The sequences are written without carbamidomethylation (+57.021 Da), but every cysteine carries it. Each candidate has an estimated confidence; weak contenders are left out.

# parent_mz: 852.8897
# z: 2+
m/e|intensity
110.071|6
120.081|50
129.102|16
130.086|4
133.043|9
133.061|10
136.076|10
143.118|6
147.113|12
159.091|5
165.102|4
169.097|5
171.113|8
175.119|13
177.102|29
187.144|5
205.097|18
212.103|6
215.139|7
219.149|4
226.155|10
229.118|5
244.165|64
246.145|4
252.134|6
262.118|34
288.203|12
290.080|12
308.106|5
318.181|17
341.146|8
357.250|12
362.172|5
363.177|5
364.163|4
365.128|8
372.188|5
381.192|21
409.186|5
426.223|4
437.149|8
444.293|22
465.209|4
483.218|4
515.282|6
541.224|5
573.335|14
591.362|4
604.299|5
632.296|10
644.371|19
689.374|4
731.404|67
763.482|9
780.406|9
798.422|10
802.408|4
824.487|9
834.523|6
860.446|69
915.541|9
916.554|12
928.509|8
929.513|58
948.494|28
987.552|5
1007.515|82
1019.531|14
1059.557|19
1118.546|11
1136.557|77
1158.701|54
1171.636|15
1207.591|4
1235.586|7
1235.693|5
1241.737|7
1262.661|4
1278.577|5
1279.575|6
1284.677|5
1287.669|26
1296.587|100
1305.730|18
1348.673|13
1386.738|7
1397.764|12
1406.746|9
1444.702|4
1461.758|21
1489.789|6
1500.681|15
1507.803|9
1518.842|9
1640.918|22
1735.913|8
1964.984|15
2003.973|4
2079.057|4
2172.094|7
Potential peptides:
  GFGFCEFESAEGVLR | secure
Mods: only the fixed ones
Theoretical neutral mass: 1703.7614 Da
Explained intensity: 47%
Cleavages seen: 12 of 14
Precursor neutral mass: 1703.765 Da
Residues the ladder does not order: G1-F2, G12-V13
Annotation: y11 (1296.59); y9 (1007.52); y10 (1136.56); y8 (860.45); y7 (731.40); immonium F (120.08); b3 (262.12); a2 (177.10); y4 (444.29); a4 (381.19); y6 (644.37); b2 (205.10); y13 (1500.68); y5 (573.34); y1 (175.12); y2 (288.20); int CE (290.08); y10-H2O (1118.55); immonium C(cam) (133.04); int GFC (365.13); int FCE (437.15); y11-H2O iso1 (1279.58); b4 (409.19); int FC (308.11); y11-H2O (1278.58)

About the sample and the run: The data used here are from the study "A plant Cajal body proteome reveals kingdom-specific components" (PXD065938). Derived from Nicotiana benthamiana. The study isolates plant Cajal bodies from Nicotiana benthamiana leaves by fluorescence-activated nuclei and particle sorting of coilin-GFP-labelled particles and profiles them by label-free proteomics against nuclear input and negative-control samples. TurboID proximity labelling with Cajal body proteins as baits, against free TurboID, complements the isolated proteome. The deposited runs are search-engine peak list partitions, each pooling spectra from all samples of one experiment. Conditions of this sample: material: leaf nuclear fractions and isolated Cajal bodies; extract: fluorescence-activated sorted nuclei and particles, crosslink reversed; method: label-free, Orbitrap Exploris 480, top20 HCD; pooled peak list. enzyme=trypsin. Fragment peaks have been charge-reduced to 1+ wherever their charge could be determined.